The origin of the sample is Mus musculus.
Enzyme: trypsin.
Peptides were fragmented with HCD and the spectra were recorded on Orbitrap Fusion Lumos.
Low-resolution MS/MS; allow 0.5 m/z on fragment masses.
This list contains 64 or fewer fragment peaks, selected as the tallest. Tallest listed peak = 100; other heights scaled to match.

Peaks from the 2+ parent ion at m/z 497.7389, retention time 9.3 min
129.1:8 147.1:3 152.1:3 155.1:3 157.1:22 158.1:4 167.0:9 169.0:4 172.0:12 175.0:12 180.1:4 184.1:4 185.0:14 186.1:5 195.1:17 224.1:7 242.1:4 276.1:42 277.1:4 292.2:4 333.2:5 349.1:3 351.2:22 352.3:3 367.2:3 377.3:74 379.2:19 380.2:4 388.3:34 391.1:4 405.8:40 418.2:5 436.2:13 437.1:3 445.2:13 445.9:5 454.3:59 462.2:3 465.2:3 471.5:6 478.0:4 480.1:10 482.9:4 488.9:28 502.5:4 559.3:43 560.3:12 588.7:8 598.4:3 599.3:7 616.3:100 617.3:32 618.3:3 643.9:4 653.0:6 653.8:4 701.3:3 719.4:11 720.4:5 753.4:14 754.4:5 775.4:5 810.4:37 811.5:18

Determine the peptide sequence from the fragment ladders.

The precursor at m/z 497.7389, charge 2+, has a neutral mass of 993.463 Da.

y series, reading in from the C-terminus, initial value water plus a proton (19.018):
y1 175.0: +156.0 = R
y2 276.1: +101.1 = T
y ion 462.2: +186.1 = a gap, perhaps W, or A + D, or E + G, or S + V
y ion 559.3: +97.1 = P
y ion 616.3: +57.0 = G
y ion 753.4: +137.1 = H
y ion 810.4: +57.0 = G
What remains between the final y ion and the whole peptide (MH+)? 184.1 = a gap, perhaps A + L/I, or P + S

Beginning at a proton (1.007), read the b ions from the N-terminus:
b2 185.0: +184.0 = a gap, perhaps A + L/I, or P + S
b3 242.1: +57.1 = G
b4 379.2: +137.1 = H
b5 436.2: +57.0 = G
b ion 719.4: +283.2 = a gap, perhaps P + W
From the final b ion to the full peptide (MH+, water subtracted): 257.1 = a gap, perhaps A + W, or E + K/Q, or R + T

Result: (184.0 Da)GHGP(186.1 Da)TR, incomplete where a mass is shown.

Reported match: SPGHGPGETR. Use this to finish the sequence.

SP weighs 184.085, for the gap of 184.0.
GE weighs 186.064, for the gap of 186.1.
Total: 993.463 Da calculated, 993.463 Da from the precursor.

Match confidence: 0.99
Assignments: {"616.3": "y6", "377.3": "y7++", "454.3": "y9++", "559.3": "y5", "276.1": "y2", "405.8": "y8++", "810.4": "y8", "617.3": "y6 isotope", "488.9": "precursor-H2O++", "351.2": "a4", "157.1": "a2 or y1-H2O", "379.2": "b4", "811.5": "y8 isotope", "753.4": "y7", "185.0": "b2", "436.2": "b5", "445.2": "y4-NH3 or y9-H2O++", "175.0": "y1", "560.3": "y5 isotope", "719.4": "b8", "167.0": "b2-H2O", "224.1": "b3-H2O", "599.3": "y6-NH3", "720.4": "b8 isotope", "754.4": "y7 isotope", "418.2": "b5-H2O", "380.2": "b4 isotope", "242.1": "b3", "462.2": "y4", "701.3": "b8-H2O", "437.1": "b5 isotope", "598.4": "y6-H2O"}